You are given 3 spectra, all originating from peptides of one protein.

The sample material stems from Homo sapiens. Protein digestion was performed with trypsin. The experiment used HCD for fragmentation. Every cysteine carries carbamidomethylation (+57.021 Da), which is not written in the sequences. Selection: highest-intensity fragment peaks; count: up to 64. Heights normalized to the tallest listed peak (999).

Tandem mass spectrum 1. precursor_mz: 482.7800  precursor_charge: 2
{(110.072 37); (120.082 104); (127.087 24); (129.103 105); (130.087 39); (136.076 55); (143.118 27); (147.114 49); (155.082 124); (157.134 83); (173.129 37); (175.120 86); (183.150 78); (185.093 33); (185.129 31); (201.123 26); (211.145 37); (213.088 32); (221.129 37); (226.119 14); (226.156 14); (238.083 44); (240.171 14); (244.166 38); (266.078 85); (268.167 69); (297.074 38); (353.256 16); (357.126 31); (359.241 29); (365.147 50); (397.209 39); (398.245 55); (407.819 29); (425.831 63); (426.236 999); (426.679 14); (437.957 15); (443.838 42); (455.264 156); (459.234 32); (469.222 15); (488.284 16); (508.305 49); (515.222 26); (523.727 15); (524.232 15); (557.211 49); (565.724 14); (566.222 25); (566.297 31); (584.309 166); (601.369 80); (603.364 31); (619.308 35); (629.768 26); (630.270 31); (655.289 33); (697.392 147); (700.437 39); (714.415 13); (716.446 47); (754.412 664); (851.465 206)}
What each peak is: internal PG-CO (127.09), y1-H2O (129.10), y1-NH3 (130.09), y1 (147.11), internal PG (155.08), a2 (183.15), b2 (211.15), y2-H2O (226.16), a3 (240.17), y2 (244.17), b3 (268.17), internal PGLE (397.21), y4 (398.25), y9++ (426.24), y5 (455.26), y6-H2O (566.30), y6 (584.31), y7 (697.39), y8 (754.41), y9 (851.47)
Rank 1: LPGLEGPGPK
Estimated probability: 99%

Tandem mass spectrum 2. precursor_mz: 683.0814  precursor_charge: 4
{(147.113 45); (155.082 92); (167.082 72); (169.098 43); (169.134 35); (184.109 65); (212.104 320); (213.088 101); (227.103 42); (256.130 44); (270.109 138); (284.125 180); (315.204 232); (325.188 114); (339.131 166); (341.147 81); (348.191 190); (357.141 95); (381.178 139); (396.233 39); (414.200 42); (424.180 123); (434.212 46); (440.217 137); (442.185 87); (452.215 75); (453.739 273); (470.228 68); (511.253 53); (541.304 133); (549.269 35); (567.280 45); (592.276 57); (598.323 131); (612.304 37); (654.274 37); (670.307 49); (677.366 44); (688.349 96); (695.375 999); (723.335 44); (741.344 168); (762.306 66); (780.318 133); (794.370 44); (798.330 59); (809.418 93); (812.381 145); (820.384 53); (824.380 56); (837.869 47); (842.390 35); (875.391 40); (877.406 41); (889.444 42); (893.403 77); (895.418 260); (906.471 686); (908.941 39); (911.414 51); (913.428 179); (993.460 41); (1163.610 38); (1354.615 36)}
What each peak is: y1 (147.11), internal PG (155.08), b2 (169.10), internal PN-CO (184.11), internal PN (212.10), internal PD (213.09), internal PE (227.10), internal TPG (256.13), internal PDG (270.11), internal PGE (284.13), y3 (315.20), internal PVQ (325.19), internal PGEG (341.15), y7++ (348.19), internal PDGS (357.14), internal PGPE (381.18), internal PVQD (440.22), y9++ (453.74), internal PDGSL (470.23), b5 (511.25), y5 (541.30), internal PGPEPA (549.27), internal PDGSLP (567.28), internal PNPGPE (592.28), y6 (598.32), b6 (612.30), internal PVQDTE (670.31), y7-H2O (677.37), y14++ (688.35), y7 (695.38), b7-H2O (723.34), b7 (741.34), b8-H2O (794.37), y8 (809.42), b8 (812.38), y9-NH3 (889.44), b9-H2O (895.42), y9 (906.47), y19++ (908.94), b9 (913.43), b10-NH3 (993.46), y12 (1163.61), b14 (1354.62)
Rank 1: APVQDTEATPGEGTPDGSLPNPGPEPAK
Estimated probability: 99%

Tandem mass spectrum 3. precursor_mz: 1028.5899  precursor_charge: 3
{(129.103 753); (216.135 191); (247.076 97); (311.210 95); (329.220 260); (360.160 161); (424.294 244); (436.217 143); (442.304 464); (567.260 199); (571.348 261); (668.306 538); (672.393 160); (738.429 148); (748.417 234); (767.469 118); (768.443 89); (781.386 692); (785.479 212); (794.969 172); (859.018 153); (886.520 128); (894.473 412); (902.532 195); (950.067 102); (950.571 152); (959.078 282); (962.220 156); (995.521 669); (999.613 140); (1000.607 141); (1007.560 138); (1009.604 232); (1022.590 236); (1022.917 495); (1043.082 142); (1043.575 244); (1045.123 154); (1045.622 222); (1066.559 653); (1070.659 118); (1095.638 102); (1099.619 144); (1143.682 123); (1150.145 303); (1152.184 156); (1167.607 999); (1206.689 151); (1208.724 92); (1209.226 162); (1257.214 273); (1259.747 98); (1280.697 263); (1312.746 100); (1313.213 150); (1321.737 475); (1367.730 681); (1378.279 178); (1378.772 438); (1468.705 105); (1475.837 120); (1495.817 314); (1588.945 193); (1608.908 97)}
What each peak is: internal SK (216.14), b3-H2O (311.21), b3 (329.22), b4-H2O (424.29), y4 (436.22), b4 (442.30), y5 (567.26), b5 (571.35), y6 (668.31), b6 (672.39), b13++ (738.43), y14++ (748.42), b7-H2O (767.47), b7-NH3 (768.44), y7 (781.39), b7 (785.48), b14++ (794.97), b15++ (859.02), b8 (886.52), y8 (894.47), b16++ (902.53), b17-H2O++ (950.07), b17-NH3++ (950.57), b17++ (959.08), y9 (995.52), b9 (999.61), b18-H2O++ (1000.61), y18++ (1007.56), b18++ (1009.60), p-H2O+++ (1022.59), p-NH3+++ (1022.92), y19++ (1043.08), y19++ isotope (1043.58), b19++ (1045.12), b19++ isotope (1045.62), y10 (1066.56), b10 (1070.66), b20++ (1095.64), y20++ (1099.62), b21-NH3++ (1143.68), y21++ (1150.15), b21++ (1152.18), y11 (1167.61), y22++ (1206.69), b22++ (1208.72), b22++ isotope (1209.23), y23++ (1257.21), y12 (1280.70), y24-H2O++ (1312.75), y24-NH3++ (1313.21), y24++ (1321.74), y13 (1367.73), y25++ (1378.28), y25++ isotope (1378.77), b13 (1475.84), y14 (1495.82), b14 (1588.95), y15 (1608.91)
Rank 1: LSKIETLTLAKNYIKSLTATILTMSSSR
Estimated probability: 99%

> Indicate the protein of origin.
Class A basic helix-loop-helix protein 15 (BHLHA15, Q7RTS1).

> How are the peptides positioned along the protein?
APVQDTEATPGEGTPDGSLPNPGPEPAK (12-39), LSKIETLTLAKNYIKSLTATILTMSSSR (111-138), LPGLEGPGPK (139-148).

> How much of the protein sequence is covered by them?
Together they cover 66 out of 189 residues (35%).